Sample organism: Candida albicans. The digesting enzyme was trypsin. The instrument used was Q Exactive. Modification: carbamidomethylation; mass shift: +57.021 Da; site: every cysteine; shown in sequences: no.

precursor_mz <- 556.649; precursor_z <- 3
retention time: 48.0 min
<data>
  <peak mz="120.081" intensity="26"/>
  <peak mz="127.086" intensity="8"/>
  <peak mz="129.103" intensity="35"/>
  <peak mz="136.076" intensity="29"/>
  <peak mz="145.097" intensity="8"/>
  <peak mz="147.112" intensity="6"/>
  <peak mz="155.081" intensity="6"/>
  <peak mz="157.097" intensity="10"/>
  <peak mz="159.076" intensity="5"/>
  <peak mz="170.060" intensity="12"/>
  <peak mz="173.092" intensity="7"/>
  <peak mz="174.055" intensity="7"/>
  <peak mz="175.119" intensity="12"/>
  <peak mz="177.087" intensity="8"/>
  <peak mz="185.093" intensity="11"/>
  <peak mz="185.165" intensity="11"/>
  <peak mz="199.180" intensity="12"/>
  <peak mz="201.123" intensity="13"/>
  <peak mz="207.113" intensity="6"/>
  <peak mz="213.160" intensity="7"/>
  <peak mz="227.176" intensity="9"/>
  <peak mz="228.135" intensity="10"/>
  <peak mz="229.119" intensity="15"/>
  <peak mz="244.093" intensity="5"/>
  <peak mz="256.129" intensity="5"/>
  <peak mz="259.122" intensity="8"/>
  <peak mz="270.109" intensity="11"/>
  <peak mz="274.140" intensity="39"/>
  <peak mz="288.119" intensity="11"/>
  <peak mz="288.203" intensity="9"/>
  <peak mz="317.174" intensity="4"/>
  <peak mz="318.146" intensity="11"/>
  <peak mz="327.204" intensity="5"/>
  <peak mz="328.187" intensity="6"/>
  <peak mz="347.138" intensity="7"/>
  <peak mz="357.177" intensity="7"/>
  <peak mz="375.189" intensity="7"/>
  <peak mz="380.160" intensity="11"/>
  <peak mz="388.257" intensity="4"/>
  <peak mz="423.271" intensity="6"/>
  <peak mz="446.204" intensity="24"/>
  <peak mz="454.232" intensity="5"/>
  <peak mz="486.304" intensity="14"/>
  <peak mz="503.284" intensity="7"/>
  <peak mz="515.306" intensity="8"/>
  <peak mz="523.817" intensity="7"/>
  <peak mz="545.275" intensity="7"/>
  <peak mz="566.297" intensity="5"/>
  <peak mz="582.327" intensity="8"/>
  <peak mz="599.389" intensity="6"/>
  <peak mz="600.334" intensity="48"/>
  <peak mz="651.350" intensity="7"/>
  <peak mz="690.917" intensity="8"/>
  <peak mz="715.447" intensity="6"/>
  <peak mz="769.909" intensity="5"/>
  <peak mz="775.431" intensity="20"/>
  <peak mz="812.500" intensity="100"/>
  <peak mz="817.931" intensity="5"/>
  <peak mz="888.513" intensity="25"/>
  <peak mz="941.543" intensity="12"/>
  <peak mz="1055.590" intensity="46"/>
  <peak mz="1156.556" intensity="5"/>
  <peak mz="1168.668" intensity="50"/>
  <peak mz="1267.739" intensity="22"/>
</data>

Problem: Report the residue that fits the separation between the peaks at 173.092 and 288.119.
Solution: The two peaks differ by 115.027; this matches aspartate (D), residue mass 115.027.

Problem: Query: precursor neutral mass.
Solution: 1666.925 Da; that is (m/z − 1.00728) times 3.

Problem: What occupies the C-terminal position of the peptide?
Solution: Residue: arginine (R).

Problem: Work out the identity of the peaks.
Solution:
175.119  y1
288.203  y2
715.447  y6
812.500  y7
941.543  y8
1055.590  y9
1168.668  y10
1267.739  y11
690.917  y12 2+
173.092  b2
288.119  b3
155.081  b2-H2O
270.109  b3-H2O
145.097  a2
327.204  int(VIN)
328.187  int(DLV)
357.177  int(INE)
454.232  int(INEP)

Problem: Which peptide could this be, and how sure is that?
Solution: ATDLVINEPGKLELR - very strong

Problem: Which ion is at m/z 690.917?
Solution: For m/z 690.917, the assignment is y12 2+: the last 12 residues (LVINEPGKLELR), charge 2+.

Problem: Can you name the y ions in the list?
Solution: y1, y2, y6, y7, y8, y9, y10, y11 and y12.

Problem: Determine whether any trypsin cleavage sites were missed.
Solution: 1, after K11.

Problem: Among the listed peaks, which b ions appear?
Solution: b2 and b3.